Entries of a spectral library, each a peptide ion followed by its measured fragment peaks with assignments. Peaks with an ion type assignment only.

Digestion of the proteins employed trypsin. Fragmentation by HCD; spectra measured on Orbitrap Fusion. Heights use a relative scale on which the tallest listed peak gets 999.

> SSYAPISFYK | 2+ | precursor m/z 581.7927
[120.080:329] immonium F,[129.102:134] y1-H2O,[130.086:98] y1-NH3,[136.075:999] immonium Y,[147.076:145] a2,[147.112:183] y1,
[173.128:77] internal IS-CO,[175.071:72] b2,[183.112:51] internal IS-H2O,[183.148:75] internal PI-CO,[201.123:91] internal IS,[207.112:167] internal YA-CO,
[211.143:60] internal PI,[235.107:97] internal YA,[310.175:75] y2,[320.123:365] b3-H2O,[338.134:119] b3,[377.709:151] y6 2+,
[457.244:54] y3,[544.275:168] y4,[754.411:664] y6,[825.448:236] y7,[988.512:114] y8
Posterior probability: 99%